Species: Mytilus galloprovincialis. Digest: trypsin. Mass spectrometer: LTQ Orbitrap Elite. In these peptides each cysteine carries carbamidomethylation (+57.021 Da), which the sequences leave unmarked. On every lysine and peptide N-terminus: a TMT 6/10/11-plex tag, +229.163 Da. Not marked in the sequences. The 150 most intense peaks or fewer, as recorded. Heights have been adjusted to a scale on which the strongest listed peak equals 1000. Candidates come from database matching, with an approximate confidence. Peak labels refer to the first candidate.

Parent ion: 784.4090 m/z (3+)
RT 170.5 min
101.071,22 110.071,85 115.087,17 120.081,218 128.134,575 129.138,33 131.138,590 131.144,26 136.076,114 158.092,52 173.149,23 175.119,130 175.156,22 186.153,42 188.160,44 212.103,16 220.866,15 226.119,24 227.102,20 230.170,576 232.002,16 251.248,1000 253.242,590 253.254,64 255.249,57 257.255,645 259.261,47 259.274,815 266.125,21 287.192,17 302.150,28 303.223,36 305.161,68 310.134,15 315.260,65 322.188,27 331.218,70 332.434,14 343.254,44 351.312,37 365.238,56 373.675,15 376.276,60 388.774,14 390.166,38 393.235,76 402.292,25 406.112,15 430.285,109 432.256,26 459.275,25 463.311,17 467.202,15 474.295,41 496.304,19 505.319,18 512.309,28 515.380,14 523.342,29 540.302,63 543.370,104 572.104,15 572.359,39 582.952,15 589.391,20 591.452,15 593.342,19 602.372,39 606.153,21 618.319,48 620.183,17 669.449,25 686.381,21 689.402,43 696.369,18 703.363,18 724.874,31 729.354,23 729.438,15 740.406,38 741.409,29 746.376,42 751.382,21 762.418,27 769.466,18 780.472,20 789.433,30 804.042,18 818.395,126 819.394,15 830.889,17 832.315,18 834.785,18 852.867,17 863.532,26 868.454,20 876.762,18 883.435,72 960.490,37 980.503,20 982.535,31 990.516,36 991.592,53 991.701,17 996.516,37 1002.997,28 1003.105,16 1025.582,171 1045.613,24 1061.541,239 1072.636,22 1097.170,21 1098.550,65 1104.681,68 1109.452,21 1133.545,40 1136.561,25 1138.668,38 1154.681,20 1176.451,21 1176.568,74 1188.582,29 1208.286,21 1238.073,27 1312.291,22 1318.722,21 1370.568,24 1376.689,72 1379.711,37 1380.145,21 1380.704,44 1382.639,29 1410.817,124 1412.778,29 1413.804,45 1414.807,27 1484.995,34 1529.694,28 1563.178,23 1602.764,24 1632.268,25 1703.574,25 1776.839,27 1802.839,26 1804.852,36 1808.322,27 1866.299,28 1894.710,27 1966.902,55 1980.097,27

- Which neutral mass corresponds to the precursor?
  Applying (m/z − 1.00728) × 3 yields 2350.205 Da.

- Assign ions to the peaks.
  175.119 y1
322.188 y2
593.342 y5
740.406 y6
960.490 y8
1061.541 y9
1176.568 y10
393.235 b1
540.302 b2
703.363 b3
818.395 b4
696.369 b7++
724.874 b8++
158.092 y1-NH3
305.161 y2-NH3
365.238 a1
512.309 a2
120.081 immonium F
136.076 immonium Y
230.170 intact tag
128.134 reporter
129.138 reporter
131.138 reporter
131.144 reporter
741.409 y6 isotope
819.394 b4 isotope

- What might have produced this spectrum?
  - YFYDKDTGYFATVFR	99%

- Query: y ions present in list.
  y1, y2, y5, y6, y8, y9 and y10.

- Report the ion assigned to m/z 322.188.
  m/z 322.188 is due to y2, that is, the last 2 residues (FR), charge 1+.

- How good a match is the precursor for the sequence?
  By calculation the m/z is 784.4086, which means an error of +0.5 ppm.